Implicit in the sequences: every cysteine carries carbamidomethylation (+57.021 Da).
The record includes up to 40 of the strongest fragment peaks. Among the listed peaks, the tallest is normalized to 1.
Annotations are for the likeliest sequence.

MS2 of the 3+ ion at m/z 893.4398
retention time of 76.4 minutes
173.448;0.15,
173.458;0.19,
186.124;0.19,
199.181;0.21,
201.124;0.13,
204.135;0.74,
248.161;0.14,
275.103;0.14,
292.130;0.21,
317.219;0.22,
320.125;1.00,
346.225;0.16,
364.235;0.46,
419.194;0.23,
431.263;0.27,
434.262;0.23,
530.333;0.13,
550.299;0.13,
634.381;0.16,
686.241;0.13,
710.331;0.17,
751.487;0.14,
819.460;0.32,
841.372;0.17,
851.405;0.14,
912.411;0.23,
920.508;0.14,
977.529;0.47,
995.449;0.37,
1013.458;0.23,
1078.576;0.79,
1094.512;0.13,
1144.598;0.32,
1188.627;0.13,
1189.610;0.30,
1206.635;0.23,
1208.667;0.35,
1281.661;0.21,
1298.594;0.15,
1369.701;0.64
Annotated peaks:
204.135 → y2 +GK
317.219 → y3 +I
431.263 → y4 +N
530.333 → y5 +V
1281.661 → y12
364.235 → b3 +LIH
550.299 → b5 +GE
710.331 → b6 +C
841.372 → b7 +M
912.411 → b8 +A
1013.458 → b9 +T
1298.594 → b12 +VGE
186.124 → y2-H2O
1206.635 → y11-H2O
346.225 → b3-H2O
995.449 → b9-H2O
1094.512 → b10-H2O
199.181 → a2
Putative peptide: LIHGECMATVGEVGNSEHNLVNIGK
Probability: 0.50
Could also be: LIHGECMATVGEVGNSEHNLVNLGK 0.50
Precursor neutral mass: 2677.298 Da

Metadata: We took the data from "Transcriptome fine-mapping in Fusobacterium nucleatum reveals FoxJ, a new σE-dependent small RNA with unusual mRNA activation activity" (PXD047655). The sample comes from Fusobacterium nucleatum subsp. nucleatum ATCC 23726. Sample details: strain: ATCC 23726; material: cells; genome: NZ_CP028109.1. The proteins were cleaved with trypsin. Instrument = Orbitrap Fusion; fragmentation = HCD.